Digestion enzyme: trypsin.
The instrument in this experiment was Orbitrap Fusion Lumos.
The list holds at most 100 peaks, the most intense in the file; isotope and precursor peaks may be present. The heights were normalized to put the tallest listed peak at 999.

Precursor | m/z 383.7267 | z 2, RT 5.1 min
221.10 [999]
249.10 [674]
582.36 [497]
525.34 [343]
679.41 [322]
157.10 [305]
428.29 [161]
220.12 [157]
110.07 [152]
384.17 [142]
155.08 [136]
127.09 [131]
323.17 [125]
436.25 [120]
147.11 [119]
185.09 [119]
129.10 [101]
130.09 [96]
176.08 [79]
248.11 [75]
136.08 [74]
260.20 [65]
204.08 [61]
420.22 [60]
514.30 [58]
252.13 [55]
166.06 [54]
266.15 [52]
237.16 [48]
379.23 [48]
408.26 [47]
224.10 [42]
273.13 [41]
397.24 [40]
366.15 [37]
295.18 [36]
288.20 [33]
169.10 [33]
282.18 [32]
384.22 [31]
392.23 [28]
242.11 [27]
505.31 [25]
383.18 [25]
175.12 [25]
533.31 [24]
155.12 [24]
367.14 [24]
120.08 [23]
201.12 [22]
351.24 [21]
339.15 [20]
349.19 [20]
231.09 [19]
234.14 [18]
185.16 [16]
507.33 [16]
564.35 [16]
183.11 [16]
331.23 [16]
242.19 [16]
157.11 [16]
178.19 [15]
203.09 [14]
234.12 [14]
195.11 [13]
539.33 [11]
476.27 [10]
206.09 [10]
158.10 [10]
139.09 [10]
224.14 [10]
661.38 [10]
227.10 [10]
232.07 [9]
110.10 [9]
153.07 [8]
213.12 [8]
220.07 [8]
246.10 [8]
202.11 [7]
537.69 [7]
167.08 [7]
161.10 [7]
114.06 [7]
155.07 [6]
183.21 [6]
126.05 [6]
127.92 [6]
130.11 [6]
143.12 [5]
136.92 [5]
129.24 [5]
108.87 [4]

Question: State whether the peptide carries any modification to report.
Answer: Modifications to report: none.

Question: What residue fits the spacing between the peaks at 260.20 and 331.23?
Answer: Between the peaks lies a gap of 71.03, matching alanine (A), for which the residue mass is 71.04.

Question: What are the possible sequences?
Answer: SPGPPALK
Confidence: very high

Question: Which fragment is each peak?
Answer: 129.10: y1-H2O; 130.09: y1-NH3; 130.11: y1-H2O+i; 147.11: y1; 157.10: a2; 158.10: a2+i; 167.08: b2-H2O; 185.09: b2; 224.10: b3-H2O; 242.11: b3; 242.19: y2-H2O; 252.13: int PGP; 260.20: y2; 266.15: int PPA; 282.18: int PAL; 323.17: int GPPA; 331.23: y3; 349.19: int PGPP; 379.23: int PPAL; 420.22: int PGPPA; 428.29: y4; 525.34: y5; 533.31: int PGPPAL; 582.36: y6; 679.41: y7

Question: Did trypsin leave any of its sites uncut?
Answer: None were missed.